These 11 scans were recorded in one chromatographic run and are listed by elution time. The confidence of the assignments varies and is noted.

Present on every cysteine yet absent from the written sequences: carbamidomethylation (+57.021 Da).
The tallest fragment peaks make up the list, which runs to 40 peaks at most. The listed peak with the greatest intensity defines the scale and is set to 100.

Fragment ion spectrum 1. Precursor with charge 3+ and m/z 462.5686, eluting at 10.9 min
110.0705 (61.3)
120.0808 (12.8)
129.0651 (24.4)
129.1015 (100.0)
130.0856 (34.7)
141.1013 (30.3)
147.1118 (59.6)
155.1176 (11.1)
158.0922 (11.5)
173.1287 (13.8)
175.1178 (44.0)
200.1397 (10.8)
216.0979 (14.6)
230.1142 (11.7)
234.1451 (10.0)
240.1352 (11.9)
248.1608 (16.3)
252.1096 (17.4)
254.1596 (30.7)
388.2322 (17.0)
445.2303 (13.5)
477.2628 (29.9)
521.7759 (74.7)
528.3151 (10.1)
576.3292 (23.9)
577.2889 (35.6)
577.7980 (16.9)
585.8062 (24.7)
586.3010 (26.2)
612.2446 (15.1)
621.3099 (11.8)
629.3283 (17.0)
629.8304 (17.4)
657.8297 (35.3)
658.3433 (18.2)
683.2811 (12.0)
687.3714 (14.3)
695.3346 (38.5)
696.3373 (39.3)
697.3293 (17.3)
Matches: {"AGSQGGR(+14.02)GGGAQAAAR": "35%", "other": "65%"}
Labelled peaks:
mz,ion
175.1178,y(1)
388.2322,y(4)
521.7759,y(12)++
585.8062,y(13)++
629.3283,y(14)++
657.8297,y(15)++
129.0651,b(2)
216.0979,b(3)
158.0922,y(1)-NH3
577.2889,y(13)-NH3++
629.8304,y(14)++ isotope

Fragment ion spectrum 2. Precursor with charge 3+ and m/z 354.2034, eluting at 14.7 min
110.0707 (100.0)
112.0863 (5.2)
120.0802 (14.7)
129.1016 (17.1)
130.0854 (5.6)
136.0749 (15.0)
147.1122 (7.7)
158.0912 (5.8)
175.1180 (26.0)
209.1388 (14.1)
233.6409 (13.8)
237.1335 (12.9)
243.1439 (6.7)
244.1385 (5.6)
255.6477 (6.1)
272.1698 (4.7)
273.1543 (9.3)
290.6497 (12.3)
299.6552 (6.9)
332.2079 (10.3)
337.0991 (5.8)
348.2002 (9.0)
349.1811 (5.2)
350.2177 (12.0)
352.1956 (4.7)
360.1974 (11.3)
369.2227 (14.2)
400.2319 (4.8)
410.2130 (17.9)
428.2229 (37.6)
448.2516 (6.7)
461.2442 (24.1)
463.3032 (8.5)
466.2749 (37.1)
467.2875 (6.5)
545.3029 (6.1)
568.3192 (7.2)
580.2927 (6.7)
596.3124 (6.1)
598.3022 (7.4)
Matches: {"HVLIHTGQR": "99%"}
Formula: C46H77N17O12; Precursor error: -5.1 ppm; Source protein: Zinc finger protein 770 (ZNF770, Q6IQ21); Residues: 178-186; Residues whose order the peaks leave open: H1-V2, G7-Q8
Labelled peaks:
mz,ion
175.1180,y(1)
360.1974,y(3)
461.2442,y(4)
598.3022,y(5)
299.6552,y(5)++
237.1335,b(2)
350.2177,b(3)
463.3032,b(4)
158.0912,y(1)-NH3
580.2927,y(5)-H2O
290.6497,y(5)-H2O++
332.2079,b(3)-H2O
209.1388,a(2)
348.2002,p-H2O+++
352.1956,int. IHT
110.0707,imm. H
112.0863,imm. R-NH3

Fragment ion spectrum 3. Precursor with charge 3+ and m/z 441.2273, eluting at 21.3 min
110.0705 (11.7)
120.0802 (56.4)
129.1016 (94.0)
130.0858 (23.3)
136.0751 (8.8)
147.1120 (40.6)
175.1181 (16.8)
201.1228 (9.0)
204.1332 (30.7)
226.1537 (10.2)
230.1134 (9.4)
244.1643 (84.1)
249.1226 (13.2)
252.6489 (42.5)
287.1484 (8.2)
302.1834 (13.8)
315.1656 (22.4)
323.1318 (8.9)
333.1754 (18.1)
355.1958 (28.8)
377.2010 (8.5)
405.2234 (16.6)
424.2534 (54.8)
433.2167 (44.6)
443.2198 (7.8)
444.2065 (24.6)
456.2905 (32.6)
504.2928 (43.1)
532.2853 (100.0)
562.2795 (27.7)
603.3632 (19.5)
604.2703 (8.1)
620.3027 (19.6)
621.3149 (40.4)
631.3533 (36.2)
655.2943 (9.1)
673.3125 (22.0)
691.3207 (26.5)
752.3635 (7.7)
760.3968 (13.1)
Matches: {"FREVVETQEGK": "99%"}
Formula: C57H92N16O20; Precursor error: -5.5 ppm; Source protein: Large ribosomal subunit protein mL66 (MRPS18A, Q9NVS2); Residues: 35-45; Residues whose order the peaks leave open: F1-E3, T7-Q8
Labelled peaks:
mz,ion
147.1120,y(1)
204.1332,y(2)
333.1754,y(3)
562.2795,y(5)
691.3207,y(6)
433.2167,b(3)
532.2853,b(4)
631.3533,b(5)
760.3968,b(6)
129.1016,y(1)-H2O
130.0858,y(1)-NH3
315.1656,y(3)-H2O
443.2198,y(4)-H2O
444.2065,y(4)-NH3
673.3125,y(6)-H2O
287.1484,b(2)-NH3
405.2234,a(3)
504.2928,a(4)
230.1134,int. TQ
120.0802,imm. F

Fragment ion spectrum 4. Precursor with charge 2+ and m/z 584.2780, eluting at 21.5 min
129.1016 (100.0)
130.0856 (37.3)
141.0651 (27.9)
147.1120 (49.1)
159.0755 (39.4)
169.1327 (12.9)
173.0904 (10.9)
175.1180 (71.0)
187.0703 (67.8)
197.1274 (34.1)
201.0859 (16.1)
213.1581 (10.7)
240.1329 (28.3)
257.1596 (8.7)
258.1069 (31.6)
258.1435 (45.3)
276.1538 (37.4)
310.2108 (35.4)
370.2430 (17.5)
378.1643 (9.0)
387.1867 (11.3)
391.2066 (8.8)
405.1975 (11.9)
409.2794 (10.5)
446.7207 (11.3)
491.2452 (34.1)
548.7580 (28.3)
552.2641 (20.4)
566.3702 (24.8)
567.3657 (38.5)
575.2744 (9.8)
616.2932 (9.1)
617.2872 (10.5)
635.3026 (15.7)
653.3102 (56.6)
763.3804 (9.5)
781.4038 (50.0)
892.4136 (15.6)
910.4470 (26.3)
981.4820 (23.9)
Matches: {"ADAEKTFEEK": "99%"}
Formula: C50H78N12O20; Precursor error: -3.5 ppm; Source protein: Nucleolin (NCL, P19338); Residues: 440-449; Residues whose order the peaks leave open: none
Labelled peaks:
mz,ion
147.1120,y(1)
276.1538,y(2)
405.1975,y(3)
552.2641,y(4)
653.3102,y(5)
781.4038,y(6)
391.2066,y(6)++
910.4470,y(7)
981.4820,y(8)
491.2452,y(8)++
548.7580,y(9)++
187.0703,b(2)
258.1069,b(3)
616.2932,b(6)
129.1016,y(1)-H2O
130.0856,y(1)-NH3
258.1435,y(2)-H2O
387.1867,y(3)-H2O
635.3026,y(5)-H2O
446.7207,y(7)-H2O++
159.0755,a(2)
575.2744,p-H2O++
173.0904,int. AE-CO
201.0859,int. AE
378.1643,int. TFE

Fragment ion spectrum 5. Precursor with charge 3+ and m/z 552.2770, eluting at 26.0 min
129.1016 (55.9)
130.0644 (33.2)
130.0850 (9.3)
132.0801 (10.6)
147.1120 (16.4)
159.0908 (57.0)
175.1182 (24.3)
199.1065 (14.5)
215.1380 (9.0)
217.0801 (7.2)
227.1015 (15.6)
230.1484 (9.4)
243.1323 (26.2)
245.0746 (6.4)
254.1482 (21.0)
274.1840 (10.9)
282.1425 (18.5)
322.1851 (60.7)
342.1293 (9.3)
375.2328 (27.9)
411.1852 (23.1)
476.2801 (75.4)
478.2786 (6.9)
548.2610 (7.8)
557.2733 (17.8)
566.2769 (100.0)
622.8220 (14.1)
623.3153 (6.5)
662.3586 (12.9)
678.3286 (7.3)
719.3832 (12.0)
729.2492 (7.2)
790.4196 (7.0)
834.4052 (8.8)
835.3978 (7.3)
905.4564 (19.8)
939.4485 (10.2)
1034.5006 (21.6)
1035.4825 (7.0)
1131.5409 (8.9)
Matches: {"(-18.01)-EGLELPEDEEEKKK": "35%", "other": "65%"}
Labelled peaks:
mz,ion
147.1120,y(1)
790.4196,y(6)
905.4564,y(7)
1034.5006,y(8)
1131.5409,y(9)
566.2769,y(9)++
622.8220,y(10)++
282.1425,b(3)
411.1852,b(4)
129.1016,y(1)-H2O
130.0850,y(1)-NH3
322.1851,y(5)-H2O++
557.2733,y(9)-H2O++
678.3286,y(11)-H2O++
254.1482,a(3)
342.1293,int. PED
729.2492,int. PEDEEE

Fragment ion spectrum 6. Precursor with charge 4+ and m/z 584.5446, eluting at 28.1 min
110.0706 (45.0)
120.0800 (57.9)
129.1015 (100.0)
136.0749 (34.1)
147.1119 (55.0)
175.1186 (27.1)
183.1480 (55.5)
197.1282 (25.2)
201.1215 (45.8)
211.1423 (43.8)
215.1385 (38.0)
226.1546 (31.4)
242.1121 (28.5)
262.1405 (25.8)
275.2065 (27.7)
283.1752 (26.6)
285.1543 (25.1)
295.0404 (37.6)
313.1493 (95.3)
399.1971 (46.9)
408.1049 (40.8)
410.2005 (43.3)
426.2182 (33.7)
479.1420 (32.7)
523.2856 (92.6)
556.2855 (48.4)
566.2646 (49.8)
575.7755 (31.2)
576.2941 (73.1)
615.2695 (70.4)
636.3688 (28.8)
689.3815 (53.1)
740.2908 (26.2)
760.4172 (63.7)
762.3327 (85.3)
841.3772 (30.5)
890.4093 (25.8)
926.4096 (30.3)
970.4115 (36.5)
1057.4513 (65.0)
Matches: {"PSGAPIIGPKPTSQNQFSEHDK": "99%"}
Formula: C102H159N29O34; Precursor error: -4.8 ppm; Source protein: Tight junction protein 1 (TJP1, Q07157); Residues: 1300-1321; Residues whose order the peaks leave open: P1-G3, G8-Q16, S18-E19
Labelled peaks:
mz,ion
147.1119,y(1)
262.1405,y(2)
399.1971,y(3)
615.2695,y(5)
762.3327,y(6)
242.1121,b(3)
313.1493,b(4)
410.2005,b(5)
523.2856,b(6)
636.3688,b(7)
129.1015,y(1)-H2O
285.1543,a(4)
283.1752,int. GPK
110.0706,imm. H
120.0800,imm. F

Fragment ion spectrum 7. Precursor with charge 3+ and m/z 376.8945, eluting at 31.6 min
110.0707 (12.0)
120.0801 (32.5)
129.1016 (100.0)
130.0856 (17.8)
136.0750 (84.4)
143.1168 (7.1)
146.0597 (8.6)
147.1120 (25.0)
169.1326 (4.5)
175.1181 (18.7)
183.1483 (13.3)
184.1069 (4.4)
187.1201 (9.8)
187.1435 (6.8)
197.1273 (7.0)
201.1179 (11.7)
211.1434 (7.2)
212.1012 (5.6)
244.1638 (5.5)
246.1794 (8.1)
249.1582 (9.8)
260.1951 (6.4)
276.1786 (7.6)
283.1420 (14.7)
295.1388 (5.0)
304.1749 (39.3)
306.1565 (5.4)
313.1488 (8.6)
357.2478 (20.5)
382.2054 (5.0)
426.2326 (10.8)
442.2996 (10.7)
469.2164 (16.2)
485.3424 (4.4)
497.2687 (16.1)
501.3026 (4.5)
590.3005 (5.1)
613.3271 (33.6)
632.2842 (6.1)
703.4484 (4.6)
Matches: {"QT(-18.01)TLAFKPIK": "45%", "QTT(-18.01)LAFKPIK": "40%"}
Positional isomers that this scan does not fully resolve.
Source protein: DNA topoisomerase 2-alpha (TOP2A, P11388); Residues: 1277-1286
Labelled peaks for the leading candidate:
mz,ion
147.1120,y(1)
260.1951,y(2)
357.2478,y(3)
485.3424,y(4)
703.4484,y(6)
212.1012,b(2)
313.1488,b(3)
426.2326,b(4)
497.2687,b(5)
129.1016,y(1)-H2O
130.0856,y(1)-NH3
295.1388,b(3)-H2O
184.1069,a(2)
120.0801,imm. F

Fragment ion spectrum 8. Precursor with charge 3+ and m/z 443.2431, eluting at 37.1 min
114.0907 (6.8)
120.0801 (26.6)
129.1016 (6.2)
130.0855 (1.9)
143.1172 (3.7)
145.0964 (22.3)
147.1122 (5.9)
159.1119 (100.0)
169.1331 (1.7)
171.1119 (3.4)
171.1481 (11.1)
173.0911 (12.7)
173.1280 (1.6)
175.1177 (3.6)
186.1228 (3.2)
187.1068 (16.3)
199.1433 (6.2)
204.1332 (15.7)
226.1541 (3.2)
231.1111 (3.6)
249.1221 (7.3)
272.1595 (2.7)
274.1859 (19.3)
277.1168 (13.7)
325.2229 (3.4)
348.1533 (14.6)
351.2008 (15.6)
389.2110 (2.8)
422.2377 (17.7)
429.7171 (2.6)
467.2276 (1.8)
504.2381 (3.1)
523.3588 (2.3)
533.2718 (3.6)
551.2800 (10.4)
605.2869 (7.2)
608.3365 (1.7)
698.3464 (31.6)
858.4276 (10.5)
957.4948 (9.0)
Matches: {"TAVVVGT(-18.01)ITDDVR": "85%", "other": "15%"}
Formula: C57H98N16O20; Precursor error: -5.2 ppm; Source protein: Large ribosomal subunit protein eL18 (RPL18, Q07020); Residues: 79-91; Residues whose order the peaks leave open: T1-A2, G6-I8
Labelled peaks:
mz,ion
175.1177,y(1)
274.1859,y(2)
389.2110,y(3)
504.2381,y(4)
605.2869,y(5)
858.4276,y(8)
429.7171,y(8)++
957.4948,y(9)
173.0911,b(2)
272.1595,b(3)
145.0964,a(2)

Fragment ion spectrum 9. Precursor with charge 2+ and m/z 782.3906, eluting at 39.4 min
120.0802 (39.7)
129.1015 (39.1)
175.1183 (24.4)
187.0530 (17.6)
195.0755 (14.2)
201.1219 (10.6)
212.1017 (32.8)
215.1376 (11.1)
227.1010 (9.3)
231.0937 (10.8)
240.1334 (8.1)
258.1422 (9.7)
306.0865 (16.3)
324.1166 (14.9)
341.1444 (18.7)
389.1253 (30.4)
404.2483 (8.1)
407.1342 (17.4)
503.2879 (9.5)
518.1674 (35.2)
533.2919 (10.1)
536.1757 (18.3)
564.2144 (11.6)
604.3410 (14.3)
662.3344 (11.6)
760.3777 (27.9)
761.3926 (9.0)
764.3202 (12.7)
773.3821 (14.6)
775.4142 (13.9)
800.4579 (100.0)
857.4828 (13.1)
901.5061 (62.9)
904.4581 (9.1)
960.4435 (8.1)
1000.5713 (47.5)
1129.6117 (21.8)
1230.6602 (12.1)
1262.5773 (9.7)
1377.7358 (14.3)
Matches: unidentified

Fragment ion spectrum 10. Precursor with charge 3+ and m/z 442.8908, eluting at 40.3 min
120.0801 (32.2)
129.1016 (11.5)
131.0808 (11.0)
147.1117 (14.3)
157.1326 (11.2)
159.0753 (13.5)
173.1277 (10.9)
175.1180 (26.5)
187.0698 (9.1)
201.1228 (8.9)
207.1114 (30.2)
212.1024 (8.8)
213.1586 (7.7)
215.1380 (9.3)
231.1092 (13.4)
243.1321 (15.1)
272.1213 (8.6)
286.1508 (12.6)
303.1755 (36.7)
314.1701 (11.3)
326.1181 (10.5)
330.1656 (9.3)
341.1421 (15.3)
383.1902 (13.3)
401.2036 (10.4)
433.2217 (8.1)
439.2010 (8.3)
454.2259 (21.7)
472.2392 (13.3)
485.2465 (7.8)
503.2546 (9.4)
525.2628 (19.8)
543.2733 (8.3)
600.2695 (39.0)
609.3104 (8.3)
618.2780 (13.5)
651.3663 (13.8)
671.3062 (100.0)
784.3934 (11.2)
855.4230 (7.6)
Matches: {"ASLEAAIAD(-18.01)AEQR": "70%", "ASLEAAIADAE(-18.01)QR": "15%"}
Positional isomers that this scan does not fully resolve.
Source protein: Keratin, type II cytoskeletal 8 (KRT8, P05787); Residues: 329-341
Labelled peaks for the leading candidate:
mz,ion
175.1180,y(1)
303.1755,y(2)
503.2546,y(4)
600.2695,y(5)
671.3062,y(6)
784.3934,y(7)
855.4230,y(8)
159.0753,b(2)
401.2036,b(4)
472.2392,b(5)
543.2733,b(6)
286.1508,y(2)-NH3
485.2465,y(4)-H2O
383.1902,b(4)-H2O
454.2259,b(5)-H2O
525.2628,b(6)-H2O
131.0808,a(2)
173.1277,int. SL-CO
201.1228,int. SL
215.1380,int. LE-CO
243.1321,int. LE
272.1213,int. EAA
314.1701,int. LEA
330.1656,int. SLE

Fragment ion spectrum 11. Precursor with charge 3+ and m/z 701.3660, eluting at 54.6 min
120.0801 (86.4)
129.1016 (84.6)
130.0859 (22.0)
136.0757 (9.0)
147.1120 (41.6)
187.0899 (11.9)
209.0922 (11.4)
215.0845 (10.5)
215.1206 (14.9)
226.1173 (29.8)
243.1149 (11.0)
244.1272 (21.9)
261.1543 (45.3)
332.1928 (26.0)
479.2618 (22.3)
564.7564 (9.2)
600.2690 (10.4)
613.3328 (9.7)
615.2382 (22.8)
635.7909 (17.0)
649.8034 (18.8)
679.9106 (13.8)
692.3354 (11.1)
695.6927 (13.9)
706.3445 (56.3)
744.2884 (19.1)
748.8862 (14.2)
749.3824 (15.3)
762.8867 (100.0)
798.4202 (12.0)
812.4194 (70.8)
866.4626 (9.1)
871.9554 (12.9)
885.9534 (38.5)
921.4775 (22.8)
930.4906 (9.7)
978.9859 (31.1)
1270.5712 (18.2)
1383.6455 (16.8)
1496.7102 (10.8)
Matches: unknown

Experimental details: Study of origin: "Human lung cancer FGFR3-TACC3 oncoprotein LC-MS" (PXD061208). The sample analysed here came from Homo sapiens. The sample: strain: A549; material: cell lysate immunoprecipitate; genotype: FGFR3 overexpression; extract: anti-FLAG immunoprecipitation. Digestion: trypsin. The instrument in this experiment was Orbitrap Exploris 480; ions were fragmented by HCD.